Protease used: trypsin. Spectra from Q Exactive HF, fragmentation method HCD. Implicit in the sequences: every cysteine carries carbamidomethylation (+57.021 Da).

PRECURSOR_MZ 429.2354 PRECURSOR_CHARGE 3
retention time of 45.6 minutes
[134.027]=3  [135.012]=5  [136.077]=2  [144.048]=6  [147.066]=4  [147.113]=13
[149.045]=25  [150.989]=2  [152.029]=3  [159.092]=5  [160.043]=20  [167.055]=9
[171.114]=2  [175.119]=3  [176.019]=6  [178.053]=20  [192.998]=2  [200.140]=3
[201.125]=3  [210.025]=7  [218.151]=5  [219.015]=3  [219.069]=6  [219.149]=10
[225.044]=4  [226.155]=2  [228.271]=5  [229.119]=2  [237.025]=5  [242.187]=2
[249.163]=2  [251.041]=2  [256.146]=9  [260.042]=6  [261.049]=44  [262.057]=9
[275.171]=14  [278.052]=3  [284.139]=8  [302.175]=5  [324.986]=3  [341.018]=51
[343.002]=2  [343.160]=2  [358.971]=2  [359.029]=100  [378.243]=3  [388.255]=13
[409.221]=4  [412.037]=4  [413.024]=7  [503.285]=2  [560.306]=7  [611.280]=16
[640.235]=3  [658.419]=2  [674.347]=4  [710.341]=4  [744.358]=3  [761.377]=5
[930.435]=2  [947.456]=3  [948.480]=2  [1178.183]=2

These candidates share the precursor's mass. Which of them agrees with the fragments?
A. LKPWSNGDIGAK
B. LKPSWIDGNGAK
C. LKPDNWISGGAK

Final answer: A, LKPWSNGDIGAK.

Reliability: 99%
Peak assignments: 147.113 y1, 159.092 imm(W), 200.140 y2-H2O, 201.125 y2-NH3, 218.151 y2, 242.187 b2, 275.171 y3, 388.255 y4, 503.285 y5, 560.306 y6, 674.347 y7, 744.358 y8-NH3, 761.377 y8, 930.435 y9-NH3, 947.456 y9